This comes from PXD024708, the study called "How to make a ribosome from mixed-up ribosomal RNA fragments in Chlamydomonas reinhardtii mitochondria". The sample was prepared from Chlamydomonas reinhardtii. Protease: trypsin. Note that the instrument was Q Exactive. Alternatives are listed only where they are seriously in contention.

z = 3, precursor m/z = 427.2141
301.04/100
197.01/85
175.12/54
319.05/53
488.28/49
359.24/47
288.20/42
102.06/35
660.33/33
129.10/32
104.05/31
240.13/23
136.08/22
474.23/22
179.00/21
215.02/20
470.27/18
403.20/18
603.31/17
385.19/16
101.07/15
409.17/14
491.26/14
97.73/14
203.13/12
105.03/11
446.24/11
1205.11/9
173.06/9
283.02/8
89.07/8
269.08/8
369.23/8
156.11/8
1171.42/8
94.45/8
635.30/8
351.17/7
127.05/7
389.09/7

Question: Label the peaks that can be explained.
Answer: 101.07 [Imm-Q] | 102.06 [a1] | 136.08 [Imm-Y] | 173.06 [GD internal] | 175.12 [y1] | 240.13 [b2-H2O] | 288.20 [y2] | 359.24 [y3] | 403.20 [b3-H2O] | 470.27 [y4-H2O] | 474.23 [b4-H2O] | 488.28 [y4] | 491.26 [KYAQ internal] | 603.31 [y5] | 660.33 [y6]

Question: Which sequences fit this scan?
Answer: EKYAQGDEALR [99%]

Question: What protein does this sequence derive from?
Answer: Malic enzyme (CHLRE_06g268750v5, A0A2K3DN65), residues 603 to 613.

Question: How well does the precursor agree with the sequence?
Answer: The theoretical m/z is 427.2141, which gives an error of 0.0 ppm.